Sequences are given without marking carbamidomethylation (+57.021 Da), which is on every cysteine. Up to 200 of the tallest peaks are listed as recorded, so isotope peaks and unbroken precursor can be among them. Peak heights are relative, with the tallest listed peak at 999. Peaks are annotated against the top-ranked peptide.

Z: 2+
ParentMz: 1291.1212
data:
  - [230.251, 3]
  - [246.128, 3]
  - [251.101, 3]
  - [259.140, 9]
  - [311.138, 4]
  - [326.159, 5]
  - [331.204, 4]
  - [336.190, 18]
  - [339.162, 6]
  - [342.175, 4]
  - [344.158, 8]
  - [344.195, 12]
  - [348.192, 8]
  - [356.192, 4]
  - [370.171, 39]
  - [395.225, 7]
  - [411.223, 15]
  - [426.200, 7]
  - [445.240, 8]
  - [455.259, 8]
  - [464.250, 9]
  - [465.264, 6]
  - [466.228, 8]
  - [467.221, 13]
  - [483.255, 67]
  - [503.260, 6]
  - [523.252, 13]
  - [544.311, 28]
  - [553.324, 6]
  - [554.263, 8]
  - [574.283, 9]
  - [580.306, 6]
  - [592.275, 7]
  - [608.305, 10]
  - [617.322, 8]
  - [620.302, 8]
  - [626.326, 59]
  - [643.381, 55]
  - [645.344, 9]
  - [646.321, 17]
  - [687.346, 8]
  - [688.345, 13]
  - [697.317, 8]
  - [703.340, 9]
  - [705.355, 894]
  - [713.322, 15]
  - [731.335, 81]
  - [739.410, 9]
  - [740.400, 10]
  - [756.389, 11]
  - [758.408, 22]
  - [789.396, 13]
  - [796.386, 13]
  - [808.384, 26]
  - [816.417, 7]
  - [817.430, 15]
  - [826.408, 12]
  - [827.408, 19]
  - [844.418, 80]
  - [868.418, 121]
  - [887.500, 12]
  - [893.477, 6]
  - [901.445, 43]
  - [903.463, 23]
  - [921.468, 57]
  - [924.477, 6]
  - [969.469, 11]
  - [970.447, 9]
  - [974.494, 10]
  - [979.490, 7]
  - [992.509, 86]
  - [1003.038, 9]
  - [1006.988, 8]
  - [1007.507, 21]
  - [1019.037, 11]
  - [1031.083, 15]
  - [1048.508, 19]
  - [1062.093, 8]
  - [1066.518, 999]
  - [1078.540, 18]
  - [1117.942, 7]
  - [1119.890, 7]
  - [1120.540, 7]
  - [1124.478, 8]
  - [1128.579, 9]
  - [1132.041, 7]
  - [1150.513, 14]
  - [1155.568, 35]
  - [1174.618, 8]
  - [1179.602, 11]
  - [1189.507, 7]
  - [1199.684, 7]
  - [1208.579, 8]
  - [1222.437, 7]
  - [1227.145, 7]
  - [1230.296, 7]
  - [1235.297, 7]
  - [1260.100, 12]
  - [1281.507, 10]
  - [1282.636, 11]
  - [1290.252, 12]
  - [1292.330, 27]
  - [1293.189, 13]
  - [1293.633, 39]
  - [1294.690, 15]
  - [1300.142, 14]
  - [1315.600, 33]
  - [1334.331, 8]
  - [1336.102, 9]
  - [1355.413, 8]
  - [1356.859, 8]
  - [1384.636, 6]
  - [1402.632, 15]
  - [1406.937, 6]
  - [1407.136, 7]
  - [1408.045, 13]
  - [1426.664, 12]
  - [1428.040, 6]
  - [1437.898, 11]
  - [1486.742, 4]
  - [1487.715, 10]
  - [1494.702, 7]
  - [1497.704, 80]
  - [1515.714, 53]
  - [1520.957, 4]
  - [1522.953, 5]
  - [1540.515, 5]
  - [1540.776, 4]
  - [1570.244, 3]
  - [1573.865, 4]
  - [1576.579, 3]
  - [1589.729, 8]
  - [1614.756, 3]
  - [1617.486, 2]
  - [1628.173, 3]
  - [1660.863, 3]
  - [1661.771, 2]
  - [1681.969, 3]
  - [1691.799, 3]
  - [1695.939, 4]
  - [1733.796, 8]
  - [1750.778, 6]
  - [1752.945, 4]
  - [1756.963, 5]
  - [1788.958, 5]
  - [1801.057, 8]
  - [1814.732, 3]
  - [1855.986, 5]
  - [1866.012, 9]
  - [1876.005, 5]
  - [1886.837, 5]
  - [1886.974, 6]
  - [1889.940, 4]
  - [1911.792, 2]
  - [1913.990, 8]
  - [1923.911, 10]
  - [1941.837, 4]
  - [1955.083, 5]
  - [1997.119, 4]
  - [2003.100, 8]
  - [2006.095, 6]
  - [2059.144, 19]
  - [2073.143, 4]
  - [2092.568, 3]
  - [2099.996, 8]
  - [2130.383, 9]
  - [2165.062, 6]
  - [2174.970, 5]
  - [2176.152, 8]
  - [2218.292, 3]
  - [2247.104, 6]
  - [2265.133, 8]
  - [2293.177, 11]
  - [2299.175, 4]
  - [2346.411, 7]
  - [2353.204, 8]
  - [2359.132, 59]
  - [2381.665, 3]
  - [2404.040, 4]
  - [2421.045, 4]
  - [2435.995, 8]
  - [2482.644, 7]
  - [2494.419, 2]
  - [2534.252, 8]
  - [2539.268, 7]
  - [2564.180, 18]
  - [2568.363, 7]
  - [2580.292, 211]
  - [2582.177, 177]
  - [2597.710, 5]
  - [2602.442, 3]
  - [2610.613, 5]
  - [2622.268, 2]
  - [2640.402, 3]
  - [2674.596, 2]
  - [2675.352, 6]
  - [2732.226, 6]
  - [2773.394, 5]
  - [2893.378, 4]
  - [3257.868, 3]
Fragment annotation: 336.190 = y3+; 464.250 = y4+; 608.305 = y6+; 705.355 = y7+; 868.418 = y8+; 969.469 = y9+; 1066.518 = y10+; 1179.602 = y11+; 1426.664 = y13+; 1589.729 = y14+; 348.192 = b3+; 445.240 = b4+; 544.311 = b5+; 643.381 = b6+; 758.408 = b7+; 921.468 = b8+; 992.509 = b9+; 1155.568 = b10+; 1315.600 = b11+; 1402.632 = b12+; 1515.714 = b13+; 2359.132 = b21+; 687.346 = y7-H2O+; 1048.508 = y10-H2O+; 740.400 = b7-H2O+; 903.463 = b8-H2O+; 974.494 = b9-H2O+; 1497.704 = b13-H2O+; 893.477 = a8+; 1487.715 = a13+; 344.195 = int(FPV); 356.192 = int(GQIG); 370.171 = int(PSGQ); 411.223 = int(PVVD); 483.255 = int(PSGQI); 574.283 = int(PVVDY)
Rank 1: SLFPVVDYAYCSIPTYPSGQIGF - 0.99
Mods: only the fixed ones; Monoisotopic mass: 2580.2247 Da; Precursor mass error: +1.2 ppm; Intensity explained: 60%; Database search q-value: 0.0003; Taxon: Mus musculus

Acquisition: This one is from Mus musculus. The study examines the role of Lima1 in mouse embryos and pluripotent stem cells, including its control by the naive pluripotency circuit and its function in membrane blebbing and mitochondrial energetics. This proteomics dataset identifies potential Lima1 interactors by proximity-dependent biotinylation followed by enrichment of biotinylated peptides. Recorded for this sample: treatment: proximity-dependent biotinylation of Lima1 interactors; extract: anti-biotin antibody enrichment of biotinylated peptides. Digested with trypsin. For these measurements the instrument was timsTOF Pro. The software merged each recognised isotope cluster into one peak at charge 1.